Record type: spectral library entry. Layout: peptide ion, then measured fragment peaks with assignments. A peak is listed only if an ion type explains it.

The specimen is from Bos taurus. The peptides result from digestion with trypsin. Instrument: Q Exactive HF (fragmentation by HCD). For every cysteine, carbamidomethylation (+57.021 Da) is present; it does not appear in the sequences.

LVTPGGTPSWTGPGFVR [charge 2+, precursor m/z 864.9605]
120.080 5 immonium F
155.081 9 int. PG
159.091 3 immonium W
171.112 3 int. TP-CO
175.119 16 y1
185.165 23 a2
199.108 4 int. TP
201.124 5 int. VT
212.104 8 int. PGG
213.160 33 b2
256.130 3 int. TPG
296.195 3 b3-H2O
313.150 20 int. TPGG
314.207 9 b3
552.280 9 y10 2+
575.327 5 y5
626.343 3 b7
632.351 16 y6
699.348 13 y14-H2O 2+
708.356 37 y14 2+
733.400 16 y7
749.875 6 y15-H2O 2+
750.374 6 y15-NH3 2+
758.874 9 y15 2+
919.474 10 y8
1006.497 8 y9
1085.542 4 y10-H2O
1086.532 6 y10-NH3
1103.559 100 y10
1204.603 10 y11
1261.630 10 y12
1318.644 19 y13
1397.676 4 y14-H2O
1398.693 4 y14-NH3
1415.703 49 y14
1516.747 6 y15
Probability: 0.99

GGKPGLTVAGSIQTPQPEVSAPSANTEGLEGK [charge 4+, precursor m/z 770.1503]
129.102 34 y1-H2O
147.113 18 y1
173.129 11 int. TV-CO
185.093 15 int. PS
199.110 16 b5 2+
201.126 13 int. TV
204.134 20 y2
215.143 11 int. LT
226.119 50 b3-NH3
326.172 22 int. PEV
452.217 10 int. PQPE
503.283 22 y5
510.308 10 b6
543.271 11 y11-NH3 2+
551.770 54 y11 2+
611.359 12 b7
632.335 16 y6
710.430 12 b8
733.379 18 y7
793.402 14 y16 2+
838.474 10 b10
847.414 26 y8
907.507 14 b11-H2O
918.461 17 y9
925.521 17 b11
1005.478 27 y10
1038.608 15 b12
1084.532 16 y11-H2O
1102.532 100 y11
1166.657 13 b13
1173.589 10 y12
1260.624 15 y13
1267.701 27 b14
1492.841 14 b16
1585.800 12 y16
Probability: 0.99